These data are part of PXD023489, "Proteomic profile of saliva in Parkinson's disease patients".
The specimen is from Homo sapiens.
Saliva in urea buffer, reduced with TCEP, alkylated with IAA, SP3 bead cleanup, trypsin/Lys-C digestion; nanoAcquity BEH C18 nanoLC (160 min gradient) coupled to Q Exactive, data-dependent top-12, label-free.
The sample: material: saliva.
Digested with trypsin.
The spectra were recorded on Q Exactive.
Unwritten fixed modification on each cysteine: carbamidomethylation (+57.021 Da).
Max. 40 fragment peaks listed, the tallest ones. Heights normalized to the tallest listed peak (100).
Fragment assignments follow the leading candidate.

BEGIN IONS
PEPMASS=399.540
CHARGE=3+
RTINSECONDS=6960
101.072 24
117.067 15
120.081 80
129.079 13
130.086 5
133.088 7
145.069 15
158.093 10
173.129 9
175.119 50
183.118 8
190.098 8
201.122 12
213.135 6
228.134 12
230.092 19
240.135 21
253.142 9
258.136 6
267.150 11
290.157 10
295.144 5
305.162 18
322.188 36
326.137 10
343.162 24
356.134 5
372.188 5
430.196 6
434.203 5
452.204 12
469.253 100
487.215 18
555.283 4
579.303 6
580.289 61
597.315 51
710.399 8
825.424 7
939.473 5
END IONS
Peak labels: 175.119: y1 +R | 322.188: y2 +F | 469.253: y3 +F | 597.315: y4 +Q | 710.399: y5 +L | 825.424: y6 +D | 939.473: y7 +N | 372.188: b4 | 487.215: b5 +D | 158.093: y1-NH3 | 305.162: y2-NH3 | 579.303: y4-H2O | 580.289: y4-NH3 | 240.135: b3-H2O | 117.067: a2 | 173.129: int. SL-CO | 201.122: int. SL | 228.134: int. LN | 267.150: int. FF-CO | 295.144: int. FF | 343.162: int. LND | 430.196: int. SLND | 101.072: immonium Q | 120.081: immonium F
Possible identities: {"GSLNDLQFFR": "very high"}
Mods: none; Chemical formula: C54H81N15O16; Calculated mass: 1195.5986 Da; Cleavages seen: 7 of 9; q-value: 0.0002; Protein: Zinc-alpha-2-glycoprotein (AZGP1, P25311); Location: 51-60; Specificity: one end was not made by the enzyme; Order taken from the database: G1-L3